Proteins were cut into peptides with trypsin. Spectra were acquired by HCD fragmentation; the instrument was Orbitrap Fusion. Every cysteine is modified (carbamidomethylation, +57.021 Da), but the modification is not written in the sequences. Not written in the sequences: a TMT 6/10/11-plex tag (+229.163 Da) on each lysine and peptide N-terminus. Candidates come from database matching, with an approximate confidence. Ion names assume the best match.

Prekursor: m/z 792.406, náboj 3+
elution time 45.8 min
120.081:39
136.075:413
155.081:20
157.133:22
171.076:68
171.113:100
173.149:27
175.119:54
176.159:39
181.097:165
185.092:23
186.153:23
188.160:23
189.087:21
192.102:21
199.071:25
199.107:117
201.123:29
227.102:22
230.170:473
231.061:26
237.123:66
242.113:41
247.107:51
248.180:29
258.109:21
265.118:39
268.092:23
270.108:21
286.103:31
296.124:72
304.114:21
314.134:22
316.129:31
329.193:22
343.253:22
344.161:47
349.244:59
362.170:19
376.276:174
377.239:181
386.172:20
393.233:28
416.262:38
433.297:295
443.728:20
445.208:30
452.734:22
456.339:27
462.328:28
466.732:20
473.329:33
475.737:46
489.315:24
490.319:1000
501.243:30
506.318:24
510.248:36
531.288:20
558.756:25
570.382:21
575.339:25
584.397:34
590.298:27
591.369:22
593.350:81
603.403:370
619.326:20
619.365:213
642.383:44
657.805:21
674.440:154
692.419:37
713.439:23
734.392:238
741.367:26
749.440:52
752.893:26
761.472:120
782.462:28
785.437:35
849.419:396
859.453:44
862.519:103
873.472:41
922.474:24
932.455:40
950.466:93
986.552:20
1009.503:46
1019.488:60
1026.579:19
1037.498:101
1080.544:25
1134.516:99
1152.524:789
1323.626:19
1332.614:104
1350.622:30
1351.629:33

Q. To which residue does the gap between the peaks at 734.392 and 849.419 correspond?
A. The spacing of 115.027 matches aspartate (D), whose residue mass is 115.027.

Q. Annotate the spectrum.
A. 120.081 (Imm-F), 136.075 (Imm-Y), 171.076 (internal TS-H2O), 171.113 (internal LG), 181.097 (internal PT-H2O), 189.087 (internal TS), 199.107 (internal PT), 230.170 (intact tag), 231.061 (internal DD), 237.123 (internal TY-CO), 247.107 (internal TY-H2O), 265.118 (internal TY), 286.103 (internal DTS-H2O), 296.124 (internal DPT-H2O), 304.114 (internal DTS), 314.134 (internal DPT), 344.161 (internal PTY-H2O), 349.244 (a1), 362.170 (internal PTY), 376.276 (y1), 377.239 (b1), 433.297 (y2), 462.328 (a2), 490.319 (b2), 591.369 (a3), 603.403 (y4), 619.365 (b3), 674.440 (y5), 734.392 (b4), 761.472 (y6), 849.419 (b5), 862.519 (y7), 922.474 (a6), 932.455 (b6-H2O), 950.466 (b6), 1009.503 (a7), 1019.488 (b7-H2O), 1037.498 (b7), 1134.516 (b8-H2O), 1152.524 (b8), 1332.614 (b10-H2O), 1350.622 (b10), 1351.629 (b10 isotope)

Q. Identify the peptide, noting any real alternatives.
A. FLEDDTSDPTYTSALGGK (prob. 99%)

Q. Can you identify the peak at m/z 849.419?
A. Peak at m/z 849.419, assigned b5: the first 5 residues (FLEDD), charge 1+.

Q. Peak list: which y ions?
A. y1, y2, y4, y5, y6 and y7.

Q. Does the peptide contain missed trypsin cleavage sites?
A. Missed cleavages: none.

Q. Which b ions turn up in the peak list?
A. b1, b2, b3, b4, b5, b6, b7, b8 and b10.